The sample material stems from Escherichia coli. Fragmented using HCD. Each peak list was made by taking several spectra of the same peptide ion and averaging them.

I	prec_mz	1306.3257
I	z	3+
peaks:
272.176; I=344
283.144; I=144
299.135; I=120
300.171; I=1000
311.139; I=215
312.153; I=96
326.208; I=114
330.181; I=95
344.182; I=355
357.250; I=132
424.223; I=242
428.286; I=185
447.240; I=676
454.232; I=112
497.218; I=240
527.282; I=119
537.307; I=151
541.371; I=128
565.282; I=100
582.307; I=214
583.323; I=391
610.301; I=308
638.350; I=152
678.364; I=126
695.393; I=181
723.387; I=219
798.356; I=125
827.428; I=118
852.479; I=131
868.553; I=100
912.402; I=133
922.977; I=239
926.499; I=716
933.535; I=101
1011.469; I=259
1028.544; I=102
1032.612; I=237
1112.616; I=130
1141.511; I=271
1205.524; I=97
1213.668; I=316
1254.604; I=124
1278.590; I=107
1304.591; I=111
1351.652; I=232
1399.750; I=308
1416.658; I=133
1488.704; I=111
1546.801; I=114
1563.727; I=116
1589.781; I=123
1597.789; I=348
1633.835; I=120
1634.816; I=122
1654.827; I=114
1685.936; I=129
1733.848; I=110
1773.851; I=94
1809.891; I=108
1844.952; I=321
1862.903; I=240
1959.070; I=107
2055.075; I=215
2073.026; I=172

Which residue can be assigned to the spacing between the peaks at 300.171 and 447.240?
They sit 147.069 apart, and that matches phenylalanine (F) (residue mass 147.068).

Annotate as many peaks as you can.
| m/z | ion |
|---|---|
| 357.250 | y3 |
| 428.286 | y4 |
| 541.371 | y5 |
| 868.553 | y8 |
| 1112.616 | y10 |
| 1213.668 | y11 |
| 1399.750 | y12 |
| 1546.801 | y13 |
| 1633.835 | y14 |
| 1844.952 | y16 |
| 922.977 | y16²⁺ |
| 2055.075 | y18 |
| 1597.789 | y27²⁺ |
| 300.171 | b2 |
| 447.240 | b3 |
| 610.301 | b4 |
| 723.387 | b5 |
| 1733.848 | b13 |
| 1862.903 | b14 |
| 2073.026 | b16 |
| 272.176 | a2 |
| 582.307 | a4 |
| 695.393 | a5 |
| 283.144 | int. FY-CO |
| 299.135 | int. PNS |
| 311.139 | int. FY |
| 312.153 | int. PVD |
| 424.223 | int. FYL |
| 497.218 | int. WFY |
| 798.356 | int. PVDYWH |
| 1634.816 | y14+i |

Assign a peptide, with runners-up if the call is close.
LWFYLPVDYWHNVEPLPNSFWTEDVEVIALPK, probability 99%

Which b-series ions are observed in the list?
b2, b3, b4, b5, b13, b14 and b16.

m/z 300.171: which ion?
At m/z 300.171 the ion is b2, which denotes the first 2 residues (LW), charge 1+.

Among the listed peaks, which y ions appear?
y3, y4, y5, y8, y10, y11, y12, y13, y14, y16, y18 and y27.